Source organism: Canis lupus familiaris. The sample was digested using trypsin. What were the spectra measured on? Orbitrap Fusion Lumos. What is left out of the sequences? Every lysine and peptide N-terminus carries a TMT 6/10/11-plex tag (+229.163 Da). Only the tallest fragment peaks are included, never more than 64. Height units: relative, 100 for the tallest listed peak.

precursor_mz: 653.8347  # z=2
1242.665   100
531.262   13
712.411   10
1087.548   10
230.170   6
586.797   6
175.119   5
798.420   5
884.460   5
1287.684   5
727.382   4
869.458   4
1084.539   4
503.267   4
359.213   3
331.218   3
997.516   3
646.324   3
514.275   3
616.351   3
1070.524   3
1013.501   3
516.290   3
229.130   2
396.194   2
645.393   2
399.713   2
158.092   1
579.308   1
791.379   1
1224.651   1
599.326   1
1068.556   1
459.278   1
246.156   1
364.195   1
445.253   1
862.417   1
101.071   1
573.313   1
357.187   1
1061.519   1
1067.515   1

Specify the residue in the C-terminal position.
Arginine, i.e. R.

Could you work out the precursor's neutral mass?
Take the m/z, subtract 1.00728, multiply what remains by 2, and you get 1305.655 Da.

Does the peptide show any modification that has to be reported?
Yes, the following: oxidation on M5.

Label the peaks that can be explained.
175.12: y1+ +R | 246.16: y2+ +A | 445.25: y4+ +AQ | 516.29: y5+ +A | 359.21: b1+ +E | 531.26: b3+ +GD | 791.38: b5+ +LM[Oxidation] | 862.42: b6+ +A | 1061.52: b8+ +AQ | 158.09: y1-NH3+ | 229.13: y2-NH3+ | 357.19: y3-NH3+ | 599.33: y6-CH4SO+ | 712.41: y7-CH4SO+ | 884.46: y9-CH4SO+ | 727.38: b5-CH4SO+ | 798.42: b6-CH4SO+ | 869.46: b7-CH4SO+ | 997.52: b8-CH4SO+ | 1068.56: b9-CH4SO+ | 331.22: a1+ | 503.27: a3+ | 101.07: Q immonium | 230.17: whole tag

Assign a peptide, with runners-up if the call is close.
1) EGDLM[Oxidation]AAQAR, very strong, 99%

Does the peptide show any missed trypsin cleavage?
Missed sites: 0.

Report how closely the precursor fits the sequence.
The error is -0.1 ppm relative to the theoretical m/z of 653.8348.

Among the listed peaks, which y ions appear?
y1, y2, y4 and y5.

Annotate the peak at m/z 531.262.
mz=531.262; ion=b3+; description=the first 3 residues (EGD), charge 1+